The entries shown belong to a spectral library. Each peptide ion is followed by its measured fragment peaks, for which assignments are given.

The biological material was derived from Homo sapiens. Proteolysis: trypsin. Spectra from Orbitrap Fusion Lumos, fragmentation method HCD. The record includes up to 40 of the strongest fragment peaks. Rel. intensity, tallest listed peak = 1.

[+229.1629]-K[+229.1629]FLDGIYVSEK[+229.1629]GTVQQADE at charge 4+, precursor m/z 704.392
(136.075,0.198) immonium Y, (148.060,0.232) y1, (178.330,0.157), (185.055,0.096), (230.170,0.200) cleaved tag,
(232.140,0.104), (240.098,0.123), (245.077,0.131) y2-H2O, (257.124,0.074) internal QQ, (263.087,0.296) y2,
(424.295,0.077) b3^2, (426.163,0.075), (444.174,0.094) y4-H2O, (481.808,0.694) b4^2, (510.319,0.306) b5^2,
(552.862,0.309), (566.860,0.729) b6^2, (634.391,0.099), (638.347,0.128), (648.392,1.000) b7^2,
(656.730,0.345) b11^3, (675.737,0.204) b12^3, (694.747,0.158), (697.926,0.309) b8^2, (700.088,0.214),
(709.421,0.677) b13^3, (732.423,0.095), (733.111,0.135), (736.439,0.193), (741.443,0.103) b9^2,
(742.445,0.342) b14^3, (785.129,0.375) b15^3, (790.804,0.104), (805.962,0.075) b10^2, (813.474,0.073),
(827.816,0.106) b16^3, (831.479,0.083), (962.601,0.086) b4, (1063.619,0.085) b13^2, (1132.711,0.086) b6
Assignment confidence: very high, 99%

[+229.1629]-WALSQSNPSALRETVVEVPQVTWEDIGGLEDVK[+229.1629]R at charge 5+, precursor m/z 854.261
(159.092,0.061) immonium W, (178.323,0.105), (198.124,0.075) internal PQ-CO, (226.119,0.405) internal PQ, (230.170,0.106) cleaved tag,
(325.187,0.187) internal VPQ, (408.226,0.058), (416.250,0.063) b1, (487.288,0.110) b2, (551.826,0.132) y8^2,
(600.371,0.115) b3, (608.367,0.283) y9^2, (631.445,0.087) y3, (665.881,0.167) y10^2, (685.366,0.074),
(687.403,0.059) b4, (691.039,0.102) y16^3, (691.374,0.162) y16^3 iso1, (730.402,0.288) y11^2, (815.455,0.063) b5,
(823.441,0.350) y12^2, (873.965,0.538) y13^2, (875.484,0.052), (885.971,0.125) b14^2, (923.499,0.338) y14^2,
(935.506,0.225) b15^2, (979.018,0.074) y15-NH3^2, (985.040,0.183) b16^2, (985.539,0.255) b16^2 iso1, (987.526,0.079) y15^2,
(988.546,0.053) a7, (1016.533,0.092) b7, (1027.554,0.068), (1035.559,0.137), (1036.056,0.509) y16^2,
(1049.558,1.000) b17^2, (1082.580,0.078), (1085.597,0.154) y17^2, (1099.092,0.396) b18^2, (1102.637,0.113) y8
Assignment confidence: very high, 99%

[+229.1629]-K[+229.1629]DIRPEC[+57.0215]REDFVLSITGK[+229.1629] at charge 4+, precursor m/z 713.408
(110.071,0.187), (120.080,0.148) immonium F, (173.129,0.099), (175.118,0.151), (178.316,0.345),
(178.336,0.567), (230.170,0.498) cleaved tag, (354.187,0.119), (374.208,0.174), (376.275,0.186) y1,
(433.296,0.210) y2, (528.748,0.332), (534.347,0.319) y3, (580.975,0.146), (586.651,0.314) b10^3,
(635.675,0.142) b11^3, (650.350,0.139), (668.697,0.113) b12^3, (692.061,0.319), (702.455,0.753) b2,
(709.400,0.102), (717.061,1.000) y16^3, (734.461,0.212) y5, (747.400,0.346), (757.338,0.097),
(844.367,0.106), (847.536,0.107) y6, (848.005,0.109), (856.423,0.100), (870.954,0.129) b10-NH3^2,
(893.494,0.145), (898.483,0.142), (898.829,0.195), (912.443,0.100), (940.487,0.315) y14^2,
(1014.491,0.115), (1064.571,0.105), (1093.671,0.117) y8, (1182.569,0.170), (1292.675,0.177)
Assignment confidence: very high, 99%

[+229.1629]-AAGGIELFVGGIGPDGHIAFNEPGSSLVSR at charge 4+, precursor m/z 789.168
(110.071,0.057) immonium H, (120.080,0.563) immonium F, (136.075,0.065), (175.119,0.083) y1, (178.320,0.191),
(178.340,0.090), (219.149,0.055), (230.170,0.107) cleaved tag, (364.711,0.091), (376.273,0.049),
(421.253,0.109), (464.189,0.085), (486.287,0.190) b4, (549.278,0.061), (577.275,0.086),
(599.371,0.223) b5, (691.318,0.060), (700.423,0.061) a6, (705.391,0.071) y7, (728.414,1.000) b6,
(785.427,0.056) y8-NH3, (802.438,0.492) y8, (804.421,0.073), (841.497,0.717) b7, (892.436,0.074),
(920.457,0.069) y18^2, (920.957,0.155), (931.486,0.070) y9, (941.937,0.061), (988.562,0.203) b8,
(998.485,0.058), (1034.012,0.066) y21^2, (1034.518,0.200), (1045.529,0.093) y10, (1072.011,0.064),
(1192.590,0.122) y11, (1263.631,0.321) y12, (1265.622,0.100), (1376.710,0.100) y13, (1377.714,0.106) y13 iso1
Assignment confidence: very high, 99%

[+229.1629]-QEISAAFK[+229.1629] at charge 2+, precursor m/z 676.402
(173.150,0.104), (175.156,0.058), (178.326,0.167), (186.152,0.052), (188.160,0.042),
(230.170,0.963) cleaved tag, (247.197,0.056), (330.234,0.253) a1, (358.229,0.531) b1, (376.276,0.465) y1,
(459.276,0.213) a2, (487.272,0.952) b2, (523.344,0.452) y2, (572.359,0.144) a3, (594.381,0.382) y3,
(600.355,0.504) b3, (661.397,0.041), (665.417,0.319) y4, (667.397,0.153) precursor-H2O^2, (669.373,0.040) b4-H2O,
(687.386,0.375) b4, (730.432,0.082) a5, (740.412,0.092) b5-H2O, (752.449,0.765) y5, (758.423,0.437) b5,
(801.465,0.053) a6, (829.458,0.486) b6, (865.531,0.505) y6, (948.529,0.045) a7, (976.533,0.290) b7,
(994.568,0.541) y7, (1041.525,0.045), (1105.617,0.053), (1122.631,0.264), (1177.654,0.060),
(1178.661,0.089), (1179.646,0.117), (1194.666,0.441), (1195.667,0.677), (1196.677,1.000)
Assignment confidence: very high, 99%